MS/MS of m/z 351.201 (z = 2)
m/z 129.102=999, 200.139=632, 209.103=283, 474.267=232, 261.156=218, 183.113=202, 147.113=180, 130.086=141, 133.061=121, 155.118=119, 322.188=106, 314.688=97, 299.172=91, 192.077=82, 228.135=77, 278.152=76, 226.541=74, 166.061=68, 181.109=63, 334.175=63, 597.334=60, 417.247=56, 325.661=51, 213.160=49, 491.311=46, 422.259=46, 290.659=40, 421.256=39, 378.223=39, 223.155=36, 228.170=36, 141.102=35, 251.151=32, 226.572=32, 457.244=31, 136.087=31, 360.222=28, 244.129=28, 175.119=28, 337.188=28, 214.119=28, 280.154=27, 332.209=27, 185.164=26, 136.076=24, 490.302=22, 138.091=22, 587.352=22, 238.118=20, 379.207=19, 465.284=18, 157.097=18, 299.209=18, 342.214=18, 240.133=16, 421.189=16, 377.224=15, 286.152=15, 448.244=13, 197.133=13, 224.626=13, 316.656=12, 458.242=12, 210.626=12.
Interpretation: NLGGVKN
ID confidence: 0.99
Mods: none
Chemical formula: C29H52N10O10
Backbone bonds with an ion: 6 of 6
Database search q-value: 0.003
Protein: Small ribosomal subunit protein uS2 (rpsB, H9UEI6)
Position in protein: 147-153
Protein's organism: Fervidobacterium pennivorans
Termini: one end was not made by the enzyme
Stretches of unproven order: none
Interpreted peaks: y1 133.061, y2 261.156, y3 360.222, y4 417.247, y5 474.267, y6 587.352, b2 228.135, y2-NH3 244.129, y3-H2O 342.214, y5-NH3 457.244, a2 200.139, int. GGV 214.119

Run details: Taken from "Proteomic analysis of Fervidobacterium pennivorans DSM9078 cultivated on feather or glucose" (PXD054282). The sample comes from Fervidobacterium pennivorans DSM 9078. Proteins were digested with trypsin. Analysis was carried out on Orbitrap Exploris 480.